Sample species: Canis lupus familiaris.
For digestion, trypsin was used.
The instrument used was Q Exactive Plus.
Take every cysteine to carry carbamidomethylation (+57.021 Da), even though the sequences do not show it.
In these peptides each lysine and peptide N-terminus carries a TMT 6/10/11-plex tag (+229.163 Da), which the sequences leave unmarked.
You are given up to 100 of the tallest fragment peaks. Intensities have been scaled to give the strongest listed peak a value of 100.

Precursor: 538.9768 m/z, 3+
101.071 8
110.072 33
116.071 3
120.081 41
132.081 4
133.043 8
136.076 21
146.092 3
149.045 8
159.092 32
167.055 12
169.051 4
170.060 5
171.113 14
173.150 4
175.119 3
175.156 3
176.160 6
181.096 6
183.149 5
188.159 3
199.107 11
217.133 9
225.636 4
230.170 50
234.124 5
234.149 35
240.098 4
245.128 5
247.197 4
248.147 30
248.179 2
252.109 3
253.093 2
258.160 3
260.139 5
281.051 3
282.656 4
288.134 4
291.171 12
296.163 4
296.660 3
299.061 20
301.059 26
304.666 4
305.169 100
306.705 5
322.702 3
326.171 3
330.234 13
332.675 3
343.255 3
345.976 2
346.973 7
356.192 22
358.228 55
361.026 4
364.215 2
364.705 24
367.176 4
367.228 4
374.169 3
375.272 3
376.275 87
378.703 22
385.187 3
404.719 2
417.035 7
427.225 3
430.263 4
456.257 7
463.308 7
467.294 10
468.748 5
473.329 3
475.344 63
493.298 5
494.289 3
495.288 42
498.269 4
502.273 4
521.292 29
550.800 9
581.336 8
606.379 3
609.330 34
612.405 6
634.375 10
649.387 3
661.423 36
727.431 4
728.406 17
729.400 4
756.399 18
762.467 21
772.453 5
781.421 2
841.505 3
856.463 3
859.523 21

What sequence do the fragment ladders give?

For precursor m/z 538.9768 and charge 3+: neutral mass 1613.909 Da.

y ladder (C-terminus first), start = water + proton (19.018):
y1 376.275: +357.257 = K(+229.16)
y2 475.344: +99.069 = V
y3 661.423: +186.079 = W
y4 762.467: +101.044 = T
y5 859.523: +97.056 = P
Step from the last y ion to MH+: 755.39 = unidentified residues

b-ion ladder, read starting at the N-terminus, from a single proton (1.007):
b1 358.228: +357.221 = Q with the terminal +229.16
b2 495.288: +137.060 = H
b3 609.330: +114.042 = N
b4 756.399: +147.069 = F

Sequence matched: QHNFPTWVK (theoretical mass 1613.908 Da).

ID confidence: very strong, 99%
Fragment assignments:
101.071 imm(Q)
110.072 imm(H)
120.081 imm(F)
159.092 imm(W)
171.113 internal PT-CO
181.096 internal PT-H2O
199.107 internal PT
217.133 internal FP-CO
230.170 intact tag
245.128 internal FP
248.147 b2++
252.109 internal HN
260.139 internal TW-CO
288.134 internal TW
296.163 b3-H2O++
305.169 b3++
322.702 y3-NH3++
330.234 a1
358.228 b1
367.176 internal PTW-H2O
376.275 y1
378.703 b4++
385.187 internal PTW
427.225 b5++
430.263 y5++
467.294 a2
468.748 b6-H2O++
475.344 y2
495.288 b2
581.336 a3
609.330 b3
661.423 y3
728.406 a4
756.399 b4
762.467 y4
841.505 y5-H2O
859.523 y5